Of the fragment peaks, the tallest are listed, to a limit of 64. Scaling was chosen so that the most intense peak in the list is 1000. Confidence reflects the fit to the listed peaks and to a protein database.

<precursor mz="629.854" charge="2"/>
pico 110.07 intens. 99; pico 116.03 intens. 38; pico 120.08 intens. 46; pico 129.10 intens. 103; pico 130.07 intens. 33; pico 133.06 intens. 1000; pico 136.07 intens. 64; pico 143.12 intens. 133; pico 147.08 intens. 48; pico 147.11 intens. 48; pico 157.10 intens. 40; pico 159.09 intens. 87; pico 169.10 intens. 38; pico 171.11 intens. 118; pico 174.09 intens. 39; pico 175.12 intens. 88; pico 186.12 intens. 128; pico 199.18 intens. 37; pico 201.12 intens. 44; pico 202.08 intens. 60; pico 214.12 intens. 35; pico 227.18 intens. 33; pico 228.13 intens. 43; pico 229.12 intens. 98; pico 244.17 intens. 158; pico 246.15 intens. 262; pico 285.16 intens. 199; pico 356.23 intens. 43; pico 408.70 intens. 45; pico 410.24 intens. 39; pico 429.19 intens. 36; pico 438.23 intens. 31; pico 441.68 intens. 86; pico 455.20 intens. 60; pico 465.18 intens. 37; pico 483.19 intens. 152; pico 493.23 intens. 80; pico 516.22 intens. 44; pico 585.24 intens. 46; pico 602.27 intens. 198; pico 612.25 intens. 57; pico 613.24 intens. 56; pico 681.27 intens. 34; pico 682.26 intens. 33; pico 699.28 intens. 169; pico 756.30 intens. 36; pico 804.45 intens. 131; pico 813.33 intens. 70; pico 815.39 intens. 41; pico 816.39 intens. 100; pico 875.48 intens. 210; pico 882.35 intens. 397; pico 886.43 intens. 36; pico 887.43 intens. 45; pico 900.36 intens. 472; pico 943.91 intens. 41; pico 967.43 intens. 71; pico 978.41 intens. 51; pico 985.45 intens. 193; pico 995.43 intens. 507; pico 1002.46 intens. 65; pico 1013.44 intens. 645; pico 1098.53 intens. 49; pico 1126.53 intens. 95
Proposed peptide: GLNVASTASTLPK - 70%
Explained peaks:
y1-H2O	129.10
a2	143.12
y1	147.11
b2	171.11
y2	244.17
b3	285.16
b5-NH3	438.23
y8	804.45
y9	875.48

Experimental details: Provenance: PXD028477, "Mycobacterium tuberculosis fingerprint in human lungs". Species in the dataset: Homo sapiens and Mycobacterium tuberculosis H37Rv. Conditions of this sample: material: exhaled breath condensate; extract: total protein, trypsin digest. The protein sample was treated with trypsin for digestion. Acquisition was done on Q Exactive HF-X.